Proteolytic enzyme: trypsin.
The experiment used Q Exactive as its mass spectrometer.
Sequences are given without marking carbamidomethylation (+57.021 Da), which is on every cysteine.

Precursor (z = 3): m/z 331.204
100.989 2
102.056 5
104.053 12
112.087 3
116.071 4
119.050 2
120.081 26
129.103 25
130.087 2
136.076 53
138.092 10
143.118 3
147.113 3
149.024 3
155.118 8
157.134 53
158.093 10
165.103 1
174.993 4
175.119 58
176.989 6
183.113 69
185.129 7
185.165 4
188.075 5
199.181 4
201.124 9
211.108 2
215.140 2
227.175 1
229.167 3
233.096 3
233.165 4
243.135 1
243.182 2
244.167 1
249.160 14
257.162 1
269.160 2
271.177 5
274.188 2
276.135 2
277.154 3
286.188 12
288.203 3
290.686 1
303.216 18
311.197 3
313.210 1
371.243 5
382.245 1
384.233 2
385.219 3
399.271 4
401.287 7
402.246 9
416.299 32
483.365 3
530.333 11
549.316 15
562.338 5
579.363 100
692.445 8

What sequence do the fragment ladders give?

The 3+ precursor at m/z 331.204 corresponds to a neutral mass of 990.590 Da.

y series, C-terminal end first, starting from the mass of water plus a proton (19.018):
y1 175.119: +156.101 = R
y2 303.216: +128.097 = K
y3 416.299: +113.083 = L/I
y4 579.363: +163.064 = Y
y5 692.445: +113.082 = L/I
Delta mass, final y ion to intact peptide (MH+): 299.15 = a gap that may be L/I + W (this step gives no order)

The steps fix {299.15}LYLKR, where a mass stands for residues that they leave open. Mass does not tell L from I, so L stands for either.

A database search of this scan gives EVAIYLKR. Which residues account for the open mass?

299.15 = EVA (calculated 299.148)
Total: 990.586 Da calculated, 990.590 Da from the precursor.

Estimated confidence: 0.99
Labelled peaks: 102.056 (a1) | 112.087 (immonium R-NH3) | 136.076 (immonium Y) | 157.134 (internal-AI-CO) | 158.093 (y1-NH3) | 175.119 (y1) | 185.129 (internal-AI) | 201.124 (a2) | 211.108 (b2-H2O) | 249.160 (internal-IY-CO) | 277.154 (internal-IY) | 286.188 (y2-NH3) | 303.216 (y2) | 382.245 (y6^2) | 399.271 (y3-NH3) | 416.299 (y3) | 562.338 (y4-NH3) | 579.363 (y4) | 692.445 (y5)